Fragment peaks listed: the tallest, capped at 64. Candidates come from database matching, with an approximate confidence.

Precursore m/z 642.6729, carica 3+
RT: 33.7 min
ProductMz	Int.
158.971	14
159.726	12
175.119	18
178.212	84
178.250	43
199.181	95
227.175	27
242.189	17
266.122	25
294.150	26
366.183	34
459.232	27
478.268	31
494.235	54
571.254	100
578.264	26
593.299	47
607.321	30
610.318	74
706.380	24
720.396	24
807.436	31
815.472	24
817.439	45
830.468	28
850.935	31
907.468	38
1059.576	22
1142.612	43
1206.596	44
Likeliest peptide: IIDIHQPSSQTIDALM[Oxidation]K [probable, 90%]
PTMs: oxidation on M16 | Elemental formula: C83H140N22O28S | Calculated mass: 1924.9928 Da | Matched intensity: 35% | Backbone bonds with an ion: 7 of 16 | Neutral mass: 1924.997 Da
Matched peaks:
ion	m/z
y2	294.150
y4	478.268
y5	593.299
y6	706.380
y7	807.436
y11	1206.596
b2	227.175
b6	720.396
a2	199.181
int(DIHQ)	494.235

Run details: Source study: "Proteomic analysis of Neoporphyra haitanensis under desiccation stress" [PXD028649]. The biological source of the sample is Pyropia haitanensis. Conditions of this sample: material: thalli; treatment: hydrated (control). Peptides were produced with trypsin as the protease. Instrument used: Orbitrap Fusion Lumos. Fragmentation used: HCD.